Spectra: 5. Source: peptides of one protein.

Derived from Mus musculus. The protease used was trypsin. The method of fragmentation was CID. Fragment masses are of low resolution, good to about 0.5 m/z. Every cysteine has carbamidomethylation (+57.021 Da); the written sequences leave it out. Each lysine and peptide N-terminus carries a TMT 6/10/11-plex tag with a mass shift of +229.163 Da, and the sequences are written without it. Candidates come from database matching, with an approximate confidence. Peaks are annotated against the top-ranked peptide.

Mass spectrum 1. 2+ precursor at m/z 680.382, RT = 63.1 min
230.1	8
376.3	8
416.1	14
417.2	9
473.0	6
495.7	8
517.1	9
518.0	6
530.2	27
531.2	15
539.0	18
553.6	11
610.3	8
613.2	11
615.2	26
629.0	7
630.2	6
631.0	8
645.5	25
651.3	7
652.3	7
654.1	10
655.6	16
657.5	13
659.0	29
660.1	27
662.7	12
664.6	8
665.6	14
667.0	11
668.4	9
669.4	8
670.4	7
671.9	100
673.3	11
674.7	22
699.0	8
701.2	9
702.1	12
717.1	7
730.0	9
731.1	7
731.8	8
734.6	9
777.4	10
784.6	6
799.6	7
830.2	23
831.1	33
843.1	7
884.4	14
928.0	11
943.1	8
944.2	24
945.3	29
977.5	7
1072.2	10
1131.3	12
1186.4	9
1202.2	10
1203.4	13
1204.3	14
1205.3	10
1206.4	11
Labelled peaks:
- 530.2: y(4)
- 659.0: y(5) +E
- 730.0: y(6) +A
- 843.1: y(7) +L
- 944.2: y(8) +T
- 416.1: b(1) +W
- 517.1: b(2) +T
- 701.2: b(4) +LA
- 830.2: b(5) +E
Call: WTLAELQNR - 98%

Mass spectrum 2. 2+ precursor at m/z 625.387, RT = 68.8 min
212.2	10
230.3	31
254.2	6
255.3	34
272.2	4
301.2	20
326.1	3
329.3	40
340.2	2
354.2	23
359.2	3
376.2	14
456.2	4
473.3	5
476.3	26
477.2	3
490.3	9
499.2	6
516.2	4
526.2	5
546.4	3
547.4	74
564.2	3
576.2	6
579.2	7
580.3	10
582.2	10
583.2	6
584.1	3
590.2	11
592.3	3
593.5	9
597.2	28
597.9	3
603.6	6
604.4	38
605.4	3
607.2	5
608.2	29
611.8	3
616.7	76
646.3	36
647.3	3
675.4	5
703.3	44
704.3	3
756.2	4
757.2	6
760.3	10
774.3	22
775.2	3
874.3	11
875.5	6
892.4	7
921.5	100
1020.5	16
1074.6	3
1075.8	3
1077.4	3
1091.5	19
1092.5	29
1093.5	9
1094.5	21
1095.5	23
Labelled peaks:
- 376.2: y(1) +K
- 490.3: y(2) +N
- 547.4: y(3) +G
- 646.3: y(4) +V
- 774.3: y(5) +Q
- 921.5: y(6) +F
- 329.3: b(1) +V
- 476.3: b(2) +F
- 604.4: b(3) +Q
- 703.3: b(4) +V
- 760.3: b(5) +G
- 874.3: b(6) +N
- 359.2: y(1)-NH3
- 473.3: y(2)-NH3
- 301.2: a(1)
- 675.4: a(4)
- 616.7: precursor-H2O^2
- 477.2: b(2) iso1
- 605.4: b(3) iso1
- 647.3: y(4) iso1
- 704.3: b(4) iso1
- 775.2: y(5) iso1
- 875.5: b(6) iso1
Call: VFQVGNK - 99%

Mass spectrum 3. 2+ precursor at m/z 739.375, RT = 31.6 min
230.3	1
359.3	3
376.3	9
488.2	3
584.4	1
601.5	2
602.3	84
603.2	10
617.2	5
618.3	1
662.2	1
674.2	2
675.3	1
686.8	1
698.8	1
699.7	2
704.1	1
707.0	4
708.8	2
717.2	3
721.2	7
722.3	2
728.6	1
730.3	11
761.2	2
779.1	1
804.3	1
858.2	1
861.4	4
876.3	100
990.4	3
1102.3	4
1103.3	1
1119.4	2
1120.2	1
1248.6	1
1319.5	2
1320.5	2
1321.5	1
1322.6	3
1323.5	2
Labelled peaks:
- 376.3: y(1) +K
- 602.3: y(3) +PE
- 717.2: y(4) +D
- 861.4: y(6) +GS
- 990.4: y(7) +E
- 617.2: b(3) +EEE
- 876.3: b(6) +GSD
- 1102.3: b(8) +PE
- 730.3: precursor-H2O^2
- 603.2: y(3) iso1
- 618.3: b(3) iso1
- 1103.3: b(8) iso1
Call: EEEGSDPEK - 99%

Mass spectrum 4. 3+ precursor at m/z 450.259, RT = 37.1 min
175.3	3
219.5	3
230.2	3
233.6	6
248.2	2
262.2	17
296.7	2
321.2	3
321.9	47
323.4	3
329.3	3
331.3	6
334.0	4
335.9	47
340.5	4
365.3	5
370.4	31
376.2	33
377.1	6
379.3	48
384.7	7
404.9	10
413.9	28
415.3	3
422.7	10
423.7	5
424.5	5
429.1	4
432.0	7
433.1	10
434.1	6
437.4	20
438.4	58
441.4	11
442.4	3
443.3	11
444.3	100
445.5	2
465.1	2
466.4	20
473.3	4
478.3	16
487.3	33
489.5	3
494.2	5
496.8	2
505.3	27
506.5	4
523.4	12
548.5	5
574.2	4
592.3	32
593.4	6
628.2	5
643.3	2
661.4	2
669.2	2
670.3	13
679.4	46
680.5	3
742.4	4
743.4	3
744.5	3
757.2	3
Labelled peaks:
- 376.2: y(1) +K
- 505.3: y(2) +E
- 592.3: y(3) +S
- 679.4: y(4) +S
- 329.3: b(1) +V
- 466.4: b(2) +H
- 523.4: b(3) +G
- 262.2: b(3)^2
- 670.3: b(4) +F
- 335.9: b(4)^2
- 379.3: b(5)^2 +S
- 422.7: b(6)^2 +S
- 487.3: b(7)^2 +E
- 404.9: y(5)-H2O^2
- 433.1: y(6)-H2O^2
- 370.4: b(5)-H2O^2
- 478.3: b(7)-H2O^2
- 438.4: a(2)
- 413.9: y(5)^2 or b(6)-H2O^2
- 444.3: precursor-H2O^3
- 377.1: y(1) iso1
- 506.5: y(2) iso1
- 593.4: y(3) iso1
- 680.5: y(4) iso1
Call: VHGFSSEK - 99%

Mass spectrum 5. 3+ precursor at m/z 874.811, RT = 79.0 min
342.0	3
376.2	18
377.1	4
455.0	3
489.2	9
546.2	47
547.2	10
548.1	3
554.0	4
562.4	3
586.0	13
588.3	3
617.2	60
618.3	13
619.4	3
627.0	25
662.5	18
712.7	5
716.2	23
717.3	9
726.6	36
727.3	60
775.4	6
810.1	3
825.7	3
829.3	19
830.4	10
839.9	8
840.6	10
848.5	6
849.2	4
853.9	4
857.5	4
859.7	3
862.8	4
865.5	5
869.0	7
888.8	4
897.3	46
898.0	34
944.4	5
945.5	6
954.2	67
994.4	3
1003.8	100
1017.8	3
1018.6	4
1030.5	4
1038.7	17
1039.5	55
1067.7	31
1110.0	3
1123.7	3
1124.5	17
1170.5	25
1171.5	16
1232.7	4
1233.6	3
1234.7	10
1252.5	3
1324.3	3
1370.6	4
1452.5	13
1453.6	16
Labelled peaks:
- 376.2: y(1) +K
- 489.2: y(2) +I
- 546.2: y(3) +G
- 617.2: y(4) +A
- 716.2: y(5) +V
- 829.3: y(6) +L
- 944.4: y(7) +D
- 1170.5: y(9) +PE
- 586.0: y(9)^2
- 1370.6: y(11) +AE
- 1252.5: b(8)
- 627.0: b(8)^2
- 662.5: b(9)^2 +A
- 1452.5: b(10) +E
- 727.3: b(10)^2
- 775.4: b(11)^2 +P
- 839.9: b(12)^2 +E
- 897.3: b(13)^2 +D
- 954.2: b(14)^2 +L
- 1003.8: b(15)^2 +V
- 1039.5: b(16)^2 +A
- 1067.7: b(17)^2 +G
- 1124.5: b(18)^2 +I
- 994.4: b(15)-H2O^2
- 377.1: y(1) iso1
- 547.2: y(3) iso1
- 618.3: y(4) iso1
- 717.3: y(5) iso1
- 830.4: y(6) iso1
- 1171.5: y(9) iso1
Call: ALRNEYFEAEPEDLVAGIK - 99%

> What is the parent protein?
Phospholipid-transporting ATPase ABCA3 (Abca3, Q8R420).